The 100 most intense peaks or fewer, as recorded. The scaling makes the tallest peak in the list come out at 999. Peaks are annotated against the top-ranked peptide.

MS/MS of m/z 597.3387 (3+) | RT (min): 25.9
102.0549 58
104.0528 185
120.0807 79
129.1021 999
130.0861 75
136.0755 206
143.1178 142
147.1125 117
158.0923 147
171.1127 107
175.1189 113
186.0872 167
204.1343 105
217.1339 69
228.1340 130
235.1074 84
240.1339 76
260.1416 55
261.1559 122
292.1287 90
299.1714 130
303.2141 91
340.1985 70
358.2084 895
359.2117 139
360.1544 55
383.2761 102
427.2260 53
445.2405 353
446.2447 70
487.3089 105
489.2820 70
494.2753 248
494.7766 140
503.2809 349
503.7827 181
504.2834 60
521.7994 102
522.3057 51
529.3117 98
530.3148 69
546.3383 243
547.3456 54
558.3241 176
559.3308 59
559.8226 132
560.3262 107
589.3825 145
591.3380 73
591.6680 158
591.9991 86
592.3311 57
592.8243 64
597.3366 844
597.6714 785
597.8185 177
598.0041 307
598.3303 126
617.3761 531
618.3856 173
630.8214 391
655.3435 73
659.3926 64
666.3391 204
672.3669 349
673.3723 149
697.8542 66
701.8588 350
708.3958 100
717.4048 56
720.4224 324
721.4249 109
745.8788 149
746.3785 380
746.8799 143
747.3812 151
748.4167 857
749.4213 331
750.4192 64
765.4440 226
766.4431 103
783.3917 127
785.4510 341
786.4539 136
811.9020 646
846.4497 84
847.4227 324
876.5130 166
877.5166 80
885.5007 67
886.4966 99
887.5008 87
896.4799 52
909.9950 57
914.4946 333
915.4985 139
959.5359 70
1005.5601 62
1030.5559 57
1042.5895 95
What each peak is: y1 +K (147.11) | y2 +G (204.13) | y3 +G (261.16) | y4 +P (358.21) | y5 +S (445.24) | y6 +L (558.32) | y7 +N (672.37) | y8 +L (785.45) | y9 +E (914.49) | y10 +K (1042.59) | y10(2+) (521.80) | b3 +RIL (383.28) | b4 +Y (546.34) | b5 +A (617.38) | b6 +M (748.42) | b7 +K (876.51) | b8 +E (1005.56) | b8(2+) (503.28) | b9(2+) +L (559.82) | y1-H2O (129.10) | y1-NH3 (130.09) | y4-H2O (340.20) | y5-H2O (427.23) | y7-NH3 (655.34) | y9-H2O (896.48) | b4-NH3 (529.31) | b8-H2O(2+) (494.28) | b12-NH3(2+) (708.40) | a5 (589.38) | a6 (720.42) | prec-H2O(3+) (591.34) | prec-NH3(3+) (591.67) | prec(3+) (597.34) | internal-LN (228.13) | internal-YA (235.11) | internal-MK (260.14) | immonium E (102.05) | immonium M (104.05) | immonium Y (136.08) | y4 iso1 (359.21) | y5 iso1 (446.24) | b8-H2O(2+) iso1 (494.78) | b8(2+) iso1 (503.78) | b8(2+) iso2 (504.28) | y10(2+) iso1 (522.31) | b4-NH3 iso1 (530.31) | b4 iso1 (547.35) | y6 iso1 (559.33) | b9(2+) iso1 (560.33) | prec-NH3(3+) iso1 (592.00) | prec-NH3(3+) iso2 (592.33) | prec(3+) iso1 (597.67) | prec(3+) iso2 (598.00) | y7 iso1 (673.37) | a6 iso1 (721.42) | b6 iso1 (749.42) | b6 iso2 (750.42) | y8 iso1 (786.45) | b7 iso1 (877.52) | y9 iso1 (915.50)
Suggested sequence: RILYAMKELNLSPGGK
Estimated confidence: 0.99
Modified residues: none | Chemical formula: C80H136N22O22S | Monoisotopic mass: 1788.9920 Da | Mass error: +1.3 ppm | Matched intensity: 68% | Cleavages seen: 13 of 15 | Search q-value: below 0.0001 | Protein: DNA topoisomerase (ATP-hydrolyzing) (Amuc_1286, B2URM6)

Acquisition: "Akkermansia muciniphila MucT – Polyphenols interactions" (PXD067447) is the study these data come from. The analysed material came from Akkermansia muciniphila ATCC BAA-835. Experimental condition: strain: MucT (ATCC BAA-835); material: cells; medium: basal medium; treatment: vehicle control; time: 21 h. The digest was prepared with trypsin. Instrument and fragmentation method: Orbitrap Exploris 480, HCD.